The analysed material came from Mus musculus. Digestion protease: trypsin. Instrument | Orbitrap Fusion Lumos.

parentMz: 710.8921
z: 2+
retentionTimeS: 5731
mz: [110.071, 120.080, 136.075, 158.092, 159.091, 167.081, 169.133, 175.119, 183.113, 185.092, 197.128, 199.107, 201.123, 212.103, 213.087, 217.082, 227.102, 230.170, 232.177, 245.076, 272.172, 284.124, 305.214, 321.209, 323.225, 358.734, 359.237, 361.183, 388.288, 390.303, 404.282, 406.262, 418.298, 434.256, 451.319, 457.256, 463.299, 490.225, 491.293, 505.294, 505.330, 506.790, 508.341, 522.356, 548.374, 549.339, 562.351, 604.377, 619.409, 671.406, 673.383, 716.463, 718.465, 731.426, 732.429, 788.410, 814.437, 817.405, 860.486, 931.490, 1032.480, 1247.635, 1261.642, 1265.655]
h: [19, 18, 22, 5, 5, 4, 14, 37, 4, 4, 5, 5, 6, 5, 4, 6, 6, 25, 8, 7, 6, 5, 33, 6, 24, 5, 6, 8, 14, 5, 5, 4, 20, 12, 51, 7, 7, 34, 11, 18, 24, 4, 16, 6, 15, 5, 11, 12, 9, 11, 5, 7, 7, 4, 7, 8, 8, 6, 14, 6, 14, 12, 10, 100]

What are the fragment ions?
175.119 y1 +R
361.183 y3 +AD
490.225 y4 +E
817.405 y7 +IVD
491.293 b1 +(+304.21)-W
604.377 b2 +L
158.092 y1-NH3
463.299 a1
159.091 imm(W)
305.214 tag ion

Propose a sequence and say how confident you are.
1. (+304.21)-WLIVDEADR (0.98)